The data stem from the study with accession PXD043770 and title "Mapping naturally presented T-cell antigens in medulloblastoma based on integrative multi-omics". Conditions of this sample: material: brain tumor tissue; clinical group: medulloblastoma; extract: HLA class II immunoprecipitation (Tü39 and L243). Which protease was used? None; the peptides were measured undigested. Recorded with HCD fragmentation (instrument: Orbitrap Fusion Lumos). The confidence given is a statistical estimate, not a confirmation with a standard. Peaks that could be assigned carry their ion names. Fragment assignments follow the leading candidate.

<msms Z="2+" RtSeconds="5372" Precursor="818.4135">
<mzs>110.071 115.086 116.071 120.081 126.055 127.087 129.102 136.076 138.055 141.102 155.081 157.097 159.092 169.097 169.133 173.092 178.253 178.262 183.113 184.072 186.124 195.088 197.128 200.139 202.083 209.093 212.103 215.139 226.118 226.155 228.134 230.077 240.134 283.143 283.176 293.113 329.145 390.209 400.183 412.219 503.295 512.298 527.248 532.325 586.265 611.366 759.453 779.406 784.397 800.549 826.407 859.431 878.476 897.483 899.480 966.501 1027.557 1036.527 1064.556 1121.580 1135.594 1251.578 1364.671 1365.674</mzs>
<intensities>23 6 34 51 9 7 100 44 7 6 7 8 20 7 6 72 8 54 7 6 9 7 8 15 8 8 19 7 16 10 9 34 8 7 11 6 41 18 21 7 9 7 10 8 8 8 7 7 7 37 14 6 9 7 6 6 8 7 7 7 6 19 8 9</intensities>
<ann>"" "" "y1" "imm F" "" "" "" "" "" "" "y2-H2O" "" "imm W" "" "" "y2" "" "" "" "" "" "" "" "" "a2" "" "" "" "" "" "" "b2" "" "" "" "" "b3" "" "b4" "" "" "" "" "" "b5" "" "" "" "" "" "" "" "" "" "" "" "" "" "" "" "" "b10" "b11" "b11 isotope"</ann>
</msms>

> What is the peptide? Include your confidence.
NDVAWNFEKFLVGP
Assignment confidence: confident, 99%
Close rivals: nothing close